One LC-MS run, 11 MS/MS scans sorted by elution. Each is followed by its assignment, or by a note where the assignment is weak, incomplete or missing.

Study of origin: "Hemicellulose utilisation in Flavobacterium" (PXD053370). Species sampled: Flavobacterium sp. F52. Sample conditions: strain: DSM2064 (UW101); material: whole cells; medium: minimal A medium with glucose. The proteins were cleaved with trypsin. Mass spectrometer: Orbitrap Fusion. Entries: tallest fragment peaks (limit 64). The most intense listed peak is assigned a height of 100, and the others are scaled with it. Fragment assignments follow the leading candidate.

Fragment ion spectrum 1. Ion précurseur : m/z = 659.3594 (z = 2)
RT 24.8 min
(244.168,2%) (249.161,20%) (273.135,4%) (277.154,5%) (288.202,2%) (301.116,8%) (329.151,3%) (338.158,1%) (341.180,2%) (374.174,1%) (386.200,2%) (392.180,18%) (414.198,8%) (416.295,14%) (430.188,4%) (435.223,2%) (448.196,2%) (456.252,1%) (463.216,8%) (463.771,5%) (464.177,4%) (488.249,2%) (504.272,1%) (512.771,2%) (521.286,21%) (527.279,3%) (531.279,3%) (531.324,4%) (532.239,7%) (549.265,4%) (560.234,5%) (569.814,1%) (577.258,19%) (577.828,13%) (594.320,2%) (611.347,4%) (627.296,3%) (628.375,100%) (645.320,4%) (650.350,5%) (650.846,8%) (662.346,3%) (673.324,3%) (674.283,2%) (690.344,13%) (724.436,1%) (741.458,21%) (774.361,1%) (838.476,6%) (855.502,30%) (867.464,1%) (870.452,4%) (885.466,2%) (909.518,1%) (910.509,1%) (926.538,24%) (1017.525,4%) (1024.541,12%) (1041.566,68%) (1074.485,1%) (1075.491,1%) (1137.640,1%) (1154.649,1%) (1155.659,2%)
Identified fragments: {"y5": 628.375, "y9": 1041.566, "y7": 855.502, "y8": 926.538, "y6": 741.458, "y9++": 521.286, "a2": 249.161, "b5": 577.258, "b3": 392.180, "y3": 416.295, "b6": 690.344, "y10++": 577.828, "y9-NH3": 1024.541, "int(DAN)": 301.116, "b4": 463.216, "int(IDAN)": 414.198, "p-NH3++": 650.846, "y7-NH3": 838.476, "b2": 277.154, "b5-NH3": 560.234, "p-H2O++": 650.350, "y8++": 463.771, "a5": 549.265, "y5-NH3": 611.347, "y4": 531.324, "a6": 662.346, "a4": 435.223, "y9-NH3++": 512.771, "y2": 288.202, "int(PDK)": 341.180, "y6-NH3": 724.436, "y8-NH3": 909.518, "y10": 1154.649}
Rank 1: YIDANIPDKIR
Reliability: near certain, 99%
Molecular formula: C59H96N16O18
Monoisotopic mass: 1316.7089 Da
Share of listed intensity explained: 86%
Bond coverage: 9 of 10

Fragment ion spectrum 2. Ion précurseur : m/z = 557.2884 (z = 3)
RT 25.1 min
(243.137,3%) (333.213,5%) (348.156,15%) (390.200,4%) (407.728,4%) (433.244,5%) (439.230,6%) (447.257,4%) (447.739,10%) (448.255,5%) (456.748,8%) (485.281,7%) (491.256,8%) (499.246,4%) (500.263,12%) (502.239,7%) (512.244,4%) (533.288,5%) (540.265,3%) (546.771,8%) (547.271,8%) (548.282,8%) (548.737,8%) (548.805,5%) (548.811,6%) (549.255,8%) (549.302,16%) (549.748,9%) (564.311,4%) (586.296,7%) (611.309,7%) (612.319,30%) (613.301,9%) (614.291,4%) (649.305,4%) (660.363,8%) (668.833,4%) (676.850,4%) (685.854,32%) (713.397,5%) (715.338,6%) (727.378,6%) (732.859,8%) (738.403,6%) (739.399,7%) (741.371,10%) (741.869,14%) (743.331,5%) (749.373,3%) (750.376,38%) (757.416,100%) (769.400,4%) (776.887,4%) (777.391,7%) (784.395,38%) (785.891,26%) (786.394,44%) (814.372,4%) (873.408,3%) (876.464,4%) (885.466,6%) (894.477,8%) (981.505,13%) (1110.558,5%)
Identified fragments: {"y7": 757.416, "y14++ isotope": 786.394, "y13++": 750.376, "y12++": 685.854, "y11++": 612.319, "y14++": 785.891, "int(AEF)": 348.156, "y13-NH3++": 741.869, "y9": 981.505, "y8++": 447.739, "y13-H2O++": 741.371, "y10-NH3++": 547.271, "y10-H2O++": 546.771, "y8": 894.477, "y9++": 491.256, "y6": 660.363, "int(PNVNSV)": 611.309, "y7-H2O": 739.399, "y14-H2O++ isotope": 777.391, "y8-NH3++": 439.230, "y10": 1110.558, "y3": 333.213, "y4": 447.257, "int(EFL)": 390.200, "int(PNVNS)": 512.244, "y8-H2O": 876.464, "y14-H2O++": 776.887, "y12-H2O++": 676.850}
Rank 1: VAEFLESHPNVNSVK
Reliability: near certain, 99%
Molecular formula: C74H116N20O24
Monoisotopic mass: 1668.8471 Da
Share of listed intensity explained: 64%
Bond coverage: 11 of 14

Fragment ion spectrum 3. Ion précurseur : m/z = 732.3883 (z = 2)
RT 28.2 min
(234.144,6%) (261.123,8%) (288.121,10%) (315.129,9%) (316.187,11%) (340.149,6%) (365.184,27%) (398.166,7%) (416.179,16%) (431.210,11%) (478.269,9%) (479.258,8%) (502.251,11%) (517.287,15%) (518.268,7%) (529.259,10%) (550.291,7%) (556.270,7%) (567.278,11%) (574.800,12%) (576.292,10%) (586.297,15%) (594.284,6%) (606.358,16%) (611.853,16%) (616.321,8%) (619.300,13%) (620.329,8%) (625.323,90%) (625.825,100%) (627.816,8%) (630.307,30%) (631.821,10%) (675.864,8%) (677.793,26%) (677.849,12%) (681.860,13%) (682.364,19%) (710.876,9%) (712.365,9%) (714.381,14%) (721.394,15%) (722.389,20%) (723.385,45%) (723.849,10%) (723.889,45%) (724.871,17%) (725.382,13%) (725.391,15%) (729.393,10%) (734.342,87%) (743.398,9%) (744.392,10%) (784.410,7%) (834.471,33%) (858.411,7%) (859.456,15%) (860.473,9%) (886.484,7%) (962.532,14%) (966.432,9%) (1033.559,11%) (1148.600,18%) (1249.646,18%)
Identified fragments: {"y11++ isotope": 625.825, "y11++": 625.323, "p-NH3++": 723.889, "p-H2O++": 723.385, "y7": 834.471, "b6": 630.307, "y3": 365.184, "y12++ isotope": 682.364, "y10": 1148.600, "y11": 1249.646, "int(TDAQ)": 416.179, "y5": 606.358, "y9++": 517.287, "y6": 721.394, "y8": 962.532, "b7-H2O": 725.382, "y12++": 681.860, "y10++": 574.800, "b3": 316.187, "y9": 1033.559, "b5": 502.251, "b4": 431.210, "y4": 478.269, "int(DAQ)": 315.129, "b7": 743.398, "y11-H2O++": 616.321, "b8": 858.411, "y2": 234.144}
Rank 1: TLTDAQIDKIMSK
Reliability: near certain, 99%
Molecular formula: C62H110N16O22S
Monoisotopic mass: 1462.7701 Da
Share of listed intensity explained: 58%
Bond coverage: 11 of 12

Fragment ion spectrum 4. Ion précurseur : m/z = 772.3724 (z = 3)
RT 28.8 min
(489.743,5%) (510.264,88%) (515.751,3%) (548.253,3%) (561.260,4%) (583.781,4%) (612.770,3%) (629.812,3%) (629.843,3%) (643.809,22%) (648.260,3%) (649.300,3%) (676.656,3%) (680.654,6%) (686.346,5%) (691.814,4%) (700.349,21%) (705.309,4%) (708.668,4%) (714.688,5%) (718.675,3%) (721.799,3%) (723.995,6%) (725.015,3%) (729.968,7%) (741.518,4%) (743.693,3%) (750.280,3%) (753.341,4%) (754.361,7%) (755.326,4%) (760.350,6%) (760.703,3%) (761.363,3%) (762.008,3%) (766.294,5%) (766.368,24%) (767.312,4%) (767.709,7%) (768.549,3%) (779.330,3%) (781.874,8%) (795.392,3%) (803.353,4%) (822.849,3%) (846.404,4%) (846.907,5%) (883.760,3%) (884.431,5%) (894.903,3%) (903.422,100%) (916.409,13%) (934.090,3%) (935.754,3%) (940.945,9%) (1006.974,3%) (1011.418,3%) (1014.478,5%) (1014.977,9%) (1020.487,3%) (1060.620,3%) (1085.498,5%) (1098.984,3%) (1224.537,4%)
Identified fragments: {"b15++": 903.422, "y4": 510.264, "p-H2O+++": 766.368, "b11++": 643.809, "b12++": 700.349, "y7": 916.409, "y16++ isotope": 1014.977, "y15++": 940.945, "b13++": 781.874, "y16++": 1014.478, "y9++": 583.781, "y6": 753.341, "b17++": 1020.487, "y16+++": 676.656, "b15-NH3++": 894.903}
Rank 1: SSLFNTDRIDHLYQDPHEK
Reliability: very likely, 90%
Molecular formula: C101H151N29O34
Monoisotopic mass: 2314.0978 Da
Share of listed intensity explained: 62%
Bond coverage: 8 of 18

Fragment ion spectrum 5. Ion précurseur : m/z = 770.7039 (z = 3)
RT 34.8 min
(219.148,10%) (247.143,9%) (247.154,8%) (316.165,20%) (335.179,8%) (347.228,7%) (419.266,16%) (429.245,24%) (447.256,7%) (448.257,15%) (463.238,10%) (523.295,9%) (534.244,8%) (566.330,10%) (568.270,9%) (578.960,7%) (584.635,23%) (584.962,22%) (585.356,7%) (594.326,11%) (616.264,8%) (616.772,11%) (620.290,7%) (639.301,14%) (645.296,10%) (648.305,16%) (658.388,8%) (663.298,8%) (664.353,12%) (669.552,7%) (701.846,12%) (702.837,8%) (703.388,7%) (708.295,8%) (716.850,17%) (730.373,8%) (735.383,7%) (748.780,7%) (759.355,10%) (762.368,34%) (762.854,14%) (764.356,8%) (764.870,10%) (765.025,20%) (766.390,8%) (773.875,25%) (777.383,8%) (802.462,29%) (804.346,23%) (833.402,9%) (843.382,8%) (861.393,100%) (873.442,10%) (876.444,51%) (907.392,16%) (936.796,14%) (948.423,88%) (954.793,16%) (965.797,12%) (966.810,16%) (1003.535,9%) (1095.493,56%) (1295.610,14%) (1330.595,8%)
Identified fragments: {"y7": 802.462, "b13++": 804.346, "p-NH3+++": 765.025, "b7": 907.392, "b5": 645.296, "y9++": 523.295, "y14++": 833.402, "y6": 703.388, "y3": 347.228}
Rank 1: MRLEDFDNDEDKVIQDSLK
Reliability: very likely, 90%
Molecular formula: C97H156N26O37S
Monoisotopic mass: 2309.0845 Da
Share of listed intensity explained: 13%
Bond coverage: 6 of 18
Probable second peptide in the scan: FVSIFSPTESGADGK (2+), giving b2 247.143, b4 447.256, b5 594.326, y9 861.393, y10 948.423, y11 1095.493, y13 1295.610

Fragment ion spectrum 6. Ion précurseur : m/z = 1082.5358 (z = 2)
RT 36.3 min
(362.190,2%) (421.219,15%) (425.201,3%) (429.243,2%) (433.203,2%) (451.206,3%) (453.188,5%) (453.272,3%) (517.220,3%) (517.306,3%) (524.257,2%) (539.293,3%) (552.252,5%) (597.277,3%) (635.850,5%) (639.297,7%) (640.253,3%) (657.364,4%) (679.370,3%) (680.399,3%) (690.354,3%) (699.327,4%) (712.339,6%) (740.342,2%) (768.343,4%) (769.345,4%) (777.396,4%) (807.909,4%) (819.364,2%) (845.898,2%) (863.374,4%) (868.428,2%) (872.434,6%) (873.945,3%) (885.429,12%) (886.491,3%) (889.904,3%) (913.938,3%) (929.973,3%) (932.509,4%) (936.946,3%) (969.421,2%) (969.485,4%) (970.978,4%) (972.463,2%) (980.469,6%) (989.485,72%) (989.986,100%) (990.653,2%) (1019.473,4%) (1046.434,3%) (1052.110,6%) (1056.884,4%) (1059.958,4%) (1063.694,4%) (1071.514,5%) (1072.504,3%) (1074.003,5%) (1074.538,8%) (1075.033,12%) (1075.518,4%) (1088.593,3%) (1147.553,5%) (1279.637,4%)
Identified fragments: {"y16++ isotope": 989.986, "y16++": 989.485, "b4": 421.219, "b8": 885.429, "b6": 639.297, "y16-H2O++": 980.469, "y14++": 872.434, "b5": 552.252, "int(PHMS)": 453.188, "b9": 1071.514, "p-NH3++": 1074.003, "b7-H2O": 768.343, "int(PHMSFV)": 699.327, "y10": 1279.637, "y5": 679.370}
Rank 1: SVPHMSFVWGDKNVEYLR
Reliability: very likely, 90%
Molecular formula: C99H146N26O27S
Monoisotopic mass: 2163.0571 Da
Share of listed intensity explained: 59%
Bond coverage: 7 of 17

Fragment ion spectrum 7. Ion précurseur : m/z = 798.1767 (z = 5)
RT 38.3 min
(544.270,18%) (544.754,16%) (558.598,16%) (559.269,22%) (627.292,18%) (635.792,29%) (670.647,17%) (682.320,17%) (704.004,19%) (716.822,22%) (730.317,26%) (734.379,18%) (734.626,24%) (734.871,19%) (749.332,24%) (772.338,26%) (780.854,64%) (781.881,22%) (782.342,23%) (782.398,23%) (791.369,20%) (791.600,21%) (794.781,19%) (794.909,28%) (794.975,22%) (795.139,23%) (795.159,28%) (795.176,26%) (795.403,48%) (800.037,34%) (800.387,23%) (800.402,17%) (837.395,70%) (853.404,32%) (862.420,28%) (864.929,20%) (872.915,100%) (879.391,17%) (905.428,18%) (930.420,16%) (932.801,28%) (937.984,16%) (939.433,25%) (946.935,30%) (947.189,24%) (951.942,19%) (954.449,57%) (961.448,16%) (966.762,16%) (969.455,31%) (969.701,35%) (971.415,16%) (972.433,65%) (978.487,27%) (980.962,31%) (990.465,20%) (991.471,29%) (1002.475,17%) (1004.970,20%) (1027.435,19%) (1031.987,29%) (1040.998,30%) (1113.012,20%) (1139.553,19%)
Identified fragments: {"y15++": 872.915, "y14++": 837.395, "y13++": 780.854, "y16++": 954.449, "b8": 853.404, "b18-H2O++": 980.962, "b19-NH3++": 1031.987, "y13-NH3++": 772.338, "p-NH3^5 2nd isotope": 795.176, "b17++": 939.433, "b14++": 781.881, "y12++": 716.822, "p-NH3^5 isotope": 794.975, "y17++": 1004.970, "b20-H2O++": 1113.012, "p-NH3^5": 794.781, "y18+++": 704.004, "y14+++": 558.598}
Rank 1: LASTHDVEYAAYKIEGETTYAIQYHPEVYHSTDGK
Reliability: very likely, 90%
Molecular formula: C179H260N44O60
Monoisotopic mass: 3985.8646 Da
Share of listed intensity explained: 36%
Bond coverage: 9 of 34

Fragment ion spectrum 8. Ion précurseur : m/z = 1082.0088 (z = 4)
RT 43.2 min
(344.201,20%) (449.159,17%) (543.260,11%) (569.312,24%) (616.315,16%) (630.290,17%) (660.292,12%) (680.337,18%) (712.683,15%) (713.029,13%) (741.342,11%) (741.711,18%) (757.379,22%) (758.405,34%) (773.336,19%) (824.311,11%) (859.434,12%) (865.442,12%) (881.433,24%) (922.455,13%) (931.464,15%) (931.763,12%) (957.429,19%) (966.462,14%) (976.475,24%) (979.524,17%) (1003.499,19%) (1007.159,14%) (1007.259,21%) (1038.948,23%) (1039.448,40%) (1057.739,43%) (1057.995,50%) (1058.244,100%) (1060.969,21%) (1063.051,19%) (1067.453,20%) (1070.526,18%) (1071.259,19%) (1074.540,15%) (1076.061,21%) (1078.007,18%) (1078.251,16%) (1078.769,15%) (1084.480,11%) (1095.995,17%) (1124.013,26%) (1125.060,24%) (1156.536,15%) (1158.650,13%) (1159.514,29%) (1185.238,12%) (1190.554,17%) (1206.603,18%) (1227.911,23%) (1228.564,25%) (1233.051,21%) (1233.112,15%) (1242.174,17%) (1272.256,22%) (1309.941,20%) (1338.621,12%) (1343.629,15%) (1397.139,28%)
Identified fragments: {"y17++ isotope": 1039.448, "y20++": 1159.514, "y19++": 1124.013, "b16++": 881.433, "b21++": 1125.060, "y32+++": 1227.911, "y17++": 1038.948, "b7": 757.379, "y21++": 1233.051, "y16++": 957.429, "b22++": 1206.603, "y30+++": 1156.536, "y26+++": 1007.159, "b17-NH3++": 922.455}
Rank 1: VPTTNMITGFEDVKPMVFAGIYPVDTEDYEDLRSSMEK
Reliability: very likely, 90%
Molecular formula: C191H294N44O64S3
Monoisotopic mass: 4324.0266 Da
Share of listed intensity explained: 24%
Bond coverage: 10 of 37

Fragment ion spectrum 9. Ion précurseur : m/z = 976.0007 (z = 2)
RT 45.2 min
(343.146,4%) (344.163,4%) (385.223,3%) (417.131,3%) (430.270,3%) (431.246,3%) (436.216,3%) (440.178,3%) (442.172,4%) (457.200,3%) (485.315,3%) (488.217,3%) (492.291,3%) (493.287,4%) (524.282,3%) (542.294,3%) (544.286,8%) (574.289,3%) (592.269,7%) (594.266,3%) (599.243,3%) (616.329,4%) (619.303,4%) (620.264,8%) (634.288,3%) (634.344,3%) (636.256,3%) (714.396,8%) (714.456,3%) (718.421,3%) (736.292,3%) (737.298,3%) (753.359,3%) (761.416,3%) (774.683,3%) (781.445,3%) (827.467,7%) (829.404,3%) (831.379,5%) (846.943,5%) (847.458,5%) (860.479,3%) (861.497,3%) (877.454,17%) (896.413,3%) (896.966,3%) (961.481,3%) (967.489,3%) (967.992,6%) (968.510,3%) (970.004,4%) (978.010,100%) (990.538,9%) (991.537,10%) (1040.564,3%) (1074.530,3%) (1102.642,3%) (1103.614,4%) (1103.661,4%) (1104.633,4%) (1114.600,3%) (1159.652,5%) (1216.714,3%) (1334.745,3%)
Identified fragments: {"y7": 877.454, "y8 isotope": 991.537, "y8": 990.538, "y4": 544.286, "b5": 620.264, "y6": 714.396, "a5": 592.269, "p-NH3++ isotope": 967.992, "y9": 1103.614, "p-NH3++": 967.489, "y10": 1216.714, "b4": 457.200, "b8": 961.481, "b9": 1074.530, "b4-NH3": 440.178}
Rank 1: NVENYDLLLYVANWPK
Reliability: very likely, 95%
Alternative assignments: NVENYDLILYVANWPK (long shot, 5%)
Molecular formula: C92H135N21O26
Monoisotopic mass: 1949.9887 Da
Share of listed intensity explained: 27%
Bond coverage: 8 of 15

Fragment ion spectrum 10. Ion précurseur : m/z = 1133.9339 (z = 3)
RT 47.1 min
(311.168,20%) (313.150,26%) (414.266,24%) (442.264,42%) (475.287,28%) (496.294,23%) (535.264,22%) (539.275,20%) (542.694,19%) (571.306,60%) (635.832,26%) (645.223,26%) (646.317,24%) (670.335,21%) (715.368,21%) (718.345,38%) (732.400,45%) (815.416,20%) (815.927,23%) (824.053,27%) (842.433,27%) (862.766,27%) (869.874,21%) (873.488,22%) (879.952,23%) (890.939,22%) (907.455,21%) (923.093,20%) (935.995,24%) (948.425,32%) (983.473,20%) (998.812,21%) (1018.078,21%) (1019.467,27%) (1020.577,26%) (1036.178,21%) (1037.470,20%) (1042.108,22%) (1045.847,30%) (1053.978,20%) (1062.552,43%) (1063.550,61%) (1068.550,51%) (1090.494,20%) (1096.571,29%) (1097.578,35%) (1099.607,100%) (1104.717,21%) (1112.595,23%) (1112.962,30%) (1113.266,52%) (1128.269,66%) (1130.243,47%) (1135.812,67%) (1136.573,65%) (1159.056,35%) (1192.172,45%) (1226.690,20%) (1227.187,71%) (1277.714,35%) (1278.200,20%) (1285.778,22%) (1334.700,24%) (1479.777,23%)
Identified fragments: {"p-NH3+++": 1128.269, "b5": 571.306, "y14++": 732.400, "y30+++": 1062.552, "b4": 442.264, "b6": 718.345, "b8": 948.425, "b9": 1019.467, "a4": 414.266, "p-CH4SO+++": 1112.595, "y28++": 1479.777, "y24++": 1226.690, "b3-H2O": 311.168, "b10": 1090.494}
Rank 1: ITNLEM[+15.9949]ETAAIYGLSSLLGHNALSLNAIIANR
Reliability: toss-up, 60%

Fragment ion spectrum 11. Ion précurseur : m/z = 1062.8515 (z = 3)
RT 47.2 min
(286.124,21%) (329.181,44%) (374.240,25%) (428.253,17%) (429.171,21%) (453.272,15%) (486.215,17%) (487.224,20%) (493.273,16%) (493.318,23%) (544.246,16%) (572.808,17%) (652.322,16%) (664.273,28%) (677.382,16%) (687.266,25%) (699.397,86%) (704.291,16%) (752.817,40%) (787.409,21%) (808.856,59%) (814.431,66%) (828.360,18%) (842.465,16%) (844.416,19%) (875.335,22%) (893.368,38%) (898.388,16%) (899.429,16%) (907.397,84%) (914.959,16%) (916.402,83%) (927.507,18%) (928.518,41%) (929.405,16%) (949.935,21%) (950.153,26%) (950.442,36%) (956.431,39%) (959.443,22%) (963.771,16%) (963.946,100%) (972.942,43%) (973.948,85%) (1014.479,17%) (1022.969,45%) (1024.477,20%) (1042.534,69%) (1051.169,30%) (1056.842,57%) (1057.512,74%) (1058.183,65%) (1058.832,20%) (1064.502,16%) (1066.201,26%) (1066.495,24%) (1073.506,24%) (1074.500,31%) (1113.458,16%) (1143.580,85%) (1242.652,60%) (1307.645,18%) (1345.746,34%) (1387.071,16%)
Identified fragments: {"y6": 699.397, "y10": 1143.580, "y9": 1042.534, "y7": 814.431, "y11": 1242.652, "p-H2O+++": 1056.842, "a3": 329.181, "b6-NH3": 687.266, "y3": 374.240, "b8-NH3": 875.335, "y8": 927.507, "b4": 486.215, "b6": 704.291, "y15++": 842.465}
Rank 1: ELNEAM[+15.9949]STYGYDIINTLVTDIDPDIQVK
Reliability: very likely, 90%
Molecular formula: C139H220N32O51S
Monoisotopic mass: 3185.5326 Da
Share of listed intensity explained: 28%
Bond coverage: 10 of 27